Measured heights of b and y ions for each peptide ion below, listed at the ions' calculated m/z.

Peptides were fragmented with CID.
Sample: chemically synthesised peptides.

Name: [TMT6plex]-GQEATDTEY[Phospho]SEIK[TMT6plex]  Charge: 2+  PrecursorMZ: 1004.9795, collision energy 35
- 287.192 : 2 <b1+>
- 376.276 : 31 <y1+>
- 415.250 : 12 <b2+>
- 489.360 : 19 <y2+>
- 544.293 : 32 <b3+>
- 615.330 : 20 <b4+>
- 618.402 : 5 <y3+>
- 697.818 : 1 <y9++>
- 705.434 : 11 <y4+>
- 716.378 : 15 <b5+>
- 733.337 : 3 <y10++>
- 831.405 : 100 <b6+>
- 932.452 : 8 <b7+>
- 948.464 : 22 <y5+>
- 1061.495 : 17 <b8+>
- 1077.507 : 2 <y6+>
- 1178.554 : 77 <y7+>
- 1293.581 : 14 <y8+>
- 1304.525 : 6 <b9+>
- 1391.557 : 2 <b10+>
- 1394.629 : 14 <y9+>
- 1465.666 : 13 <y10+>
- 1520.599 : 11 <b11+>
- 1594.709 : 2 <y11+>
- 1633.683 : 18 <b12+>

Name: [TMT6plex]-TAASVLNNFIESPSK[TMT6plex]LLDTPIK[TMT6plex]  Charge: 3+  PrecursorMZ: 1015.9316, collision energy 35
- 331.218 : 2 <b1+>
- 376.276 : 10 <y1+>
- 402.255 : 5 <b2+>
- 473.292 : 7 <b3+>
- 489.360 : 2 <y2+>
- 560.324 : 9 <b4+>
- 586.413 : 17 <y3+>
- 659.393 : 11 <b5+>
- 687.460 : 59 <y4+>
- 693.460 : 2 <y8++>
- 736.976 : 1 <y9++>
- 772.477 : 11 <b6+>
- 785.503 : 11 <y10++>
- 802.487 : 8 <y5+>
- 829.019 : 30 <y11++>
- 886.520 : 5 <b7+>
- 893.540 : 9 <y12++>
- 915.571 : 7 <y6+>
- 950.082 : 5 <y13++>
- 1000.562 : 5 <b8+>
- 1023.616 : 1 <y14++>
- 1028.655 : 3 <y7+>
- 1066.112 : 13 <b16++>
- 1080.638 : 6 <y15++>
- 1122.654 : 13 <b17++>
- 1137.659 : 6 <y16++>
- 1147.631 : 7 <b9+>
- 1180.167 : 100 <b18++>
- 1194.201 : 14 <y17++>
- 1230.691 : 12 <b19++>
- 1243.735 : 5 <y18++>
- 1260.715 : 6 <b10+>
- 1279.218 : 2 <b20++>
- 1287.251 : 8 <y19++>
- 1322.770 : 6 <y20++>
- 1335.760 : 10 <b21++>
- 1358.288 : 7 <y21++>
- 1389.758 : 12 <b11+>
- 1472.945 : 2 <y9+>
- 1476.790 : 5 <b12+>
- 1569.998 : 5 <y10+>
- 1657.030 : 3 <y11+>
- 1786.073 : 2 <y12+>

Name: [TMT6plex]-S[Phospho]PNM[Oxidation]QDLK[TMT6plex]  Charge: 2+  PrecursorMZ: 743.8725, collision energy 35
- 376.276 : 20 <y1+>
- 397.169 : 55 <b1+>
- 489.360 : 100 <y2+>
- 497.265 : 1 <y6++>
- 545.792 : 4 <y7++>
- 604.387 : 7 <y3+>
- 608.264 : 10 <b3+>
- 732.445 : 8 <y4+>
- 755.300 : 4 <b4+>
- 879.481 : 6 <y5+>
- 883.358 : 6 <b5+>
- 993.524 : 1 <y6+>
- 998.385 : 53 <b6+>
- 1090.576 : 72 <y7+>
- 1111.469 : 8 <b7+>

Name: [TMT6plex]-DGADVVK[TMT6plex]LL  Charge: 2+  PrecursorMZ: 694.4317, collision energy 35
- 345.197 : 17 <b1+>
- 402.219 : 5 <b2+>
- 473.256 : 10 <b3+>
- 572.342 : 100 <b7++>
- 588.283 : 93 <b4+>
- 602.444 : 23 <y3+>
- 628.884 : 80 <b8++>
- 687.351 : 8 <b5+>
- 701.512 : 13 <y4+>
- 786.419 : 21 <b6+>
- 800.581 : 71 <y5+>
- 915.608 : 12 <y6+>
- 986.645 : 8 <y7+>
- 1043.666 : 27 <y8+>

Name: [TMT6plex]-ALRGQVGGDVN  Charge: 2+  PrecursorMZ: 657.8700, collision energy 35
- 301.207 : 1 <b1+>
- 378.240 : 1 <b5++>
- 414.291 : 4 <b2+>
- 427.774 : 2 <b6++>
- 456.285 : 1 <b7++>
- 484.796 : 1 <b8++>
- 542.309 : 100 <b9++>
- 570.393 : 2 <b3+>
- 591.843 : 12 <b10++>
- 627.414 : 2 <b4+>
- 755.473 : 1 <b5+>
- 854.541 : 2 <b6+>
- 1083.611 : 1 <b9+>

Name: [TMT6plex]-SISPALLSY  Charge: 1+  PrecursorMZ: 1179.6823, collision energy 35
- 430.286 : 11 <b2+>
- 517.318 : 34 <b3+>
- 614.371 : 2 <b4+>
- 663.371 : 6 <y6+>
- 685.408 : 40 <b5+>
- 750.403 : 3 <y7+>
- 798.492 : 88 <b6+>
- 911.576 : 100 <b7+>
- 998.608 : 54 <b8+>

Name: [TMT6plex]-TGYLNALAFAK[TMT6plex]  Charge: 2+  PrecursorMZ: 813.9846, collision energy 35
- 331.218 : 12 <b1+>
- 376.276 : 68 <y1+>
- 388.239 : 14 <b2+>
- 425.273 : 2 <y6++>
- 447.313 : 34 <y2+>
- 551.303 : 45 <b3+>
- 594.381 : 53 <y3+>
- 620.369 : 12 <y9++>
- 664.387 : 37 <b4+>
- 665.418 : 79 <y4+>
- 778.502 : 100 <y5+>
- 849.540 : 88 <y6+>
- 962.551 : 60 <b7+>
- 963.582 : 70 <y7+>
- 1033.588 : 59 <b8+>
- 1076.667 : 34 <y8+>
- 1180.656 : 31 <b9+>
- 1239.730 : 9 <y9+>
- 1251.693 : 35 <b10+>
- 1296.751 : 21 <y10+>

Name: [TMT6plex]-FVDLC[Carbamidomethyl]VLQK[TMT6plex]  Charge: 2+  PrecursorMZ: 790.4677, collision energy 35
- 376.276 : 18 <y1+>
- 377.239 : 23 <b1+>
- 476.307 : 15 <b2+>
- 504.334 : 18 <y2+>
- 591.334 : 100 <b3+>
- 617.418 : 28 <y3+>
- 704.418 : 16 <b4+>
- 716.487 : 16 <y4+>
- 864.449 : 24 <b5+>
- 876.517 : 26 <y5+>
- 963.517 : 23 <b6+>
- 989.602 : 90 <y6+>
- 1076.601 : 22 <b7+>
- 1104.628 : 31 <y7+>
- 1203.697 : 23 <y8+>
- 1204.660 : 17 <b8+>

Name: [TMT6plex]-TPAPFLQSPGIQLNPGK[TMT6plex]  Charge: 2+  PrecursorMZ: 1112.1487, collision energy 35
- 331.218 : 9 <b1+>
- 376.276 : 35 <y1+>
- 433.297 : 5 <y2+>
- 499.308 : 11 <b3+>
- 530.350 : 66 <y3+>
- 576.851 : 8 <y9++>
- 620.367 : 2 <y10++>
- 644.393 : 28 <y4+>
- 740.938 : 11 <y12++>
- 743.429 : 11 <b5+>
- 757.477 : 20 <y5+>
- 814.472 : 4 <y13++>
- 856.513 : 18 <b6+>
- 862.998 : 6 <y14++>
- 885.536 : 21 <y6+>
- 947.043 : 70 <y16++>
- 984.572 : 34 <b7+>
- 998.620 : 3 <y7+>
- 1055.641 : 8 <y8+>
- 1071.604 : 68 <b8+>
- 1152.694 : 100 <y9+>
- 1168.656 : 2 <b9+>
- 1225.678 : 5 <b10+>
- 1239.726 : 31 <y10+>
- 1338.762 : 15 <b11+>
- 1367.784 : 13 <y11+>
- 1466.820 : 11 <b12+>
- 1480.869 : 6 <y12+>
- 1579.905 : 6 <b13+>
- 1627.937 : 2 <y13+>
- 1693.948 : 28 <b14+>
- 1724.990 : 18 <y14+>
- 1796.027 : 5 <y15+>
- 1848.022 : 7 <b16+>
- 1893.080 : 21 <y16+>

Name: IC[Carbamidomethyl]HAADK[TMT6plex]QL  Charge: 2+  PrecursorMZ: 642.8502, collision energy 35
- 260.160 : 15 <y2+>
- 274.122 : 2 <b2+>
- 366.726 : 1 <y4++>
- 402.245 : 2 <y5++>
- 411.181 : 12 <b3+>
- 482.218 : 11 <b4+>
- 506.293 : 100 <y7++>
- 513.274 : 25 <b7++>
- 553.255 : 10 <b5+>
- 577.303 : 65 <b8++>
- 586.308 : 35 <y8++>
- 617.418 : 20 <y3+>
- 668.282 : 14 <b6+>
- 732.445 : 16 <y4+>
- 803.482 : 37 <y5+>
- 874.520 : 26 <y6+>
- 1011.578 : 16 <y7+>
- 1025.540 : 5 <b7+>

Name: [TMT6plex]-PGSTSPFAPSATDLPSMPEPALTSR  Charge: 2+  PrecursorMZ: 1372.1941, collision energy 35
- 471.276 : 4 <b3+>
- 572.324 : 7 <b4+>
- 644.373 : 24 <y6+>
- 659.356 : 19 <b5+>
- 870.468 : 20 <y8+>
- 885.441 : 2 <y17++>
- 903.477 : 20 <b7+>
- 974.514 : 46 <b8+>
- 1001.508 : 6 <y9+>
- 1071.567 : 2 <b9+>
- 1086.536 : 1 <y21++>
- 1088.541 : 8 <y10+>
- 1158.599 : 5 <b10+>
- 1185.593 : 45 <y11+>
- 1209.086 : 1 <y24++>
- 1229.636 : 6 <b11+>
- 1298.677 : 100 <y12+>
- 1330.684 : 8 <b12+>
- 1413.704 : 5 <y13+>
- 1445.711 : 65 <b13+>
- 1514.752 : 6 <y14+>
- 1558.795 : 22 <b14+>
- 1585.789 : 5 <y15+>
- 1655.848 : 1 <b15+>
- 1672.821 : 2 <y16+>
- 1742.880 : 3 <b16+>
- 1769.874 : 41 <y17+>
- 1840.911 : 9 <y18+>
- 1873.920 : 8 <b17+>
- 1987.979 : 2 <y19+>

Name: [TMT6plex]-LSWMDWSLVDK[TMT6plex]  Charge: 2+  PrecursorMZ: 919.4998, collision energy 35
- 343.254 : 9 <b1+>
- 376.276 : 46 <y1+>
- 430.286 : 10 <b2+>
- 491.303 : 15 <y2+>
- 546.300 : 1 <y7++>
- 590.371 : 13 <y3+>
- 616.366 : 13 <b3+>
- 703.455 : 11 <y4+>
- 704.860 : 3 <y9++>
- 747.406 : 12 <b4+>
- 748.376 : 4 <y10++>
- 790.487 : 21 <y5+>
- 862.433 : 100 <b5+>
- 976.567 : 73 <y6+>
- 1048.512 : 14 <b6+>
- 1091.593 : 17 <y7+>
- 1135.544 : 12 <b7+>
- 1222.634 : 13 <y8+>
- 1248.628 : 8 <b8+>
- 1347.697 : 12 <b9+>
- 1408.713 : 10 <y9+>
- 1462.724 : 42 <b10+>
- 1495.745 : 16 <y10+>

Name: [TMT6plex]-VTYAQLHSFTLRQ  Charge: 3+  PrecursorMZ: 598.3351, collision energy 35
- 303.178 : 3 <y2+>
- 329.239 : 3 <b1+>
- 332.692 : 9 <y5++>
- 416.262 : 6 <y3+>
- 430.286 : 8 <b2+>
- 444.738 : 36 <y7++>
- 501.280 : 9 <y8++>
- 517.309 : 16 <y4+>
- 521.798 : 41 <b7++>
- 565.309 : 35 <y9++>
- 593.350 : 6 <b3+>
- 638.848 : 4 <b9++>
- 664.378 : 50 <y5+>
- 682.359 : 9 <y11++>
- 689.372 : 2 <b10++>
- 732.883 : 5 <y12++>
- 745.914 : 11 <b11++>
- 751.410 : 100 <y6+>
- 792.445 : 61 <b5+>
- 823.964 : 27 <b12++>
- 888.469 : 40 <y7+>
- 905.529 : 60 <b6+>
- 1001.553 : 5 <y8+>
- 1042.588 : 1 <b7+>